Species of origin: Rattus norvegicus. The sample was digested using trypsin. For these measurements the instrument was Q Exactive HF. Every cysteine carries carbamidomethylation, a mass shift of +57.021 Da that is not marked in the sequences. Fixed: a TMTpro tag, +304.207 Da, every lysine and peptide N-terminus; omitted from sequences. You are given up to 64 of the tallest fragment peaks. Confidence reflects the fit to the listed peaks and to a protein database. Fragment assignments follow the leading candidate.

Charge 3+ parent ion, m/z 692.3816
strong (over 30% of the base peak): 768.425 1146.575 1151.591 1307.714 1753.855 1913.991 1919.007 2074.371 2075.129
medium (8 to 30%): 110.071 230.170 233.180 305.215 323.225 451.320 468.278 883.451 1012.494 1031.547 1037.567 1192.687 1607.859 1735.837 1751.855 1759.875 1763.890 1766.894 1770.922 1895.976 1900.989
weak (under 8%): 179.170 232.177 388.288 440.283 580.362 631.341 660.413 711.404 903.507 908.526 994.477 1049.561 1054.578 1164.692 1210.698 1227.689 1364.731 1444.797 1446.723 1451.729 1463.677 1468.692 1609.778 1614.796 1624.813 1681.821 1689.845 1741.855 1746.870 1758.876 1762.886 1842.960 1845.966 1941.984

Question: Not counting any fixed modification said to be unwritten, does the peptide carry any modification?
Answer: Yes, the following: deamidation on N5.

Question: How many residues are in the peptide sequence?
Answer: 9 residues in total.

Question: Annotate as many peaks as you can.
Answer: 451.320 [y1]; 580.362 [y2]; 711.404 [y3]; 768.425 [y4]; 883.451 [y5]; 1012.494 [y6]; 1444.797 [y7]; 1607.859 [y8]; 468.278 [b1]; 631.341 [b2]; 1192.687 [b4]; 1307.714 [b5]; 1364.731 [b6]; 1624.813 [b8]; 994.477 [y6-H2O]; 440.283 [a1]; 1164.692 [a4]; 2075.129 [parent]; 305.215 [cleaved tag]

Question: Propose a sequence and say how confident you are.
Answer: YYKEN(deam)GMEK (0.99)

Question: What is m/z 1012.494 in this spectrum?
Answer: The identity of the m/z 1012.494 peak is y6: the last 6 residues (ENGMEK), charge 1+.